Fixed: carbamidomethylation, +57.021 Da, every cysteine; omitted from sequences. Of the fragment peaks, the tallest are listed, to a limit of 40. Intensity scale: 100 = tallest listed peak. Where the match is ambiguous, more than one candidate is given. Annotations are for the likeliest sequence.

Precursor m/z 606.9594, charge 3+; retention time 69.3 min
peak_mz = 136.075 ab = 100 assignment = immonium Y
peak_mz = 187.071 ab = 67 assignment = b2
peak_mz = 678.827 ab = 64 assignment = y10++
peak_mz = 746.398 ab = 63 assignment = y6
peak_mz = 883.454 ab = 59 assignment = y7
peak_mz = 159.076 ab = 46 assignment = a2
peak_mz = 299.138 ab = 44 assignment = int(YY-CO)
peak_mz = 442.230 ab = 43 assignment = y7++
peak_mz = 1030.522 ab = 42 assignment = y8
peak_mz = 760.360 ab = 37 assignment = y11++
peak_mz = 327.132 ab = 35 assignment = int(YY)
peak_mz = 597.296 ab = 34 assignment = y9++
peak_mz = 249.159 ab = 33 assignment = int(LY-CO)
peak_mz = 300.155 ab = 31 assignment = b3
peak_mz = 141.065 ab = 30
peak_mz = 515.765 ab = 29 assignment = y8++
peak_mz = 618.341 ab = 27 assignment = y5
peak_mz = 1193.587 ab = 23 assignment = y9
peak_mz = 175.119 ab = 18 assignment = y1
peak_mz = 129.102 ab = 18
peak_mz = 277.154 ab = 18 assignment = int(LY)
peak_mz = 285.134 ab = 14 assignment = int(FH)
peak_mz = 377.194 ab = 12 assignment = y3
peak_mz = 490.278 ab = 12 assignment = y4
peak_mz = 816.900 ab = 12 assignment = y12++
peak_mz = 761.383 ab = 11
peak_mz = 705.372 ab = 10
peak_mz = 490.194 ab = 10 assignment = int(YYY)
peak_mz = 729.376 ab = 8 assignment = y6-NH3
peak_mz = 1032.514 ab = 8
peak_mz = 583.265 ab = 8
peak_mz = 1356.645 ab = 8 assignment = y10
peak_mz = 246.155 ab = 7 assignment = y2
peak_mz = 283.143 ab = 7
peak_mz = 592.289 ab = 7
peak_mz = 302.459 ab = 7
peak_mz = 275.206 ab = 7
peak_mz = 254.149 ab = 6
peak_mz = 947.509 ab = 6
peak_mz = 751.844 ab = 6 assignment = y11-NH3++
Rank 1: GELYYYFHQQLMAR (prob. 99%)
PTMs: none; Monoisotopic mass: 1817.8559 Da; Error: +0.2 ppm; Share of listed intensity explained: 88%; Backbone bonds with an ion: 12 of 13; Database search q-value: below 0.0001; From protein: Uncharacterized protein (A0A7M7TCF4); Residues: 276-289; Species: Nasonia vitripennis; Observed mass: 1817.856 Da

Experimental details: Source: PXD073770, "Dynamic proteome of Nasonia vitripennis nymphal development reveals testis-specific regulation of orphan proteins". Origin (species): Nasonia vitripennis. Digestion protease: trypsin. The experiment used Q Exactive HF as its mass spectrometer.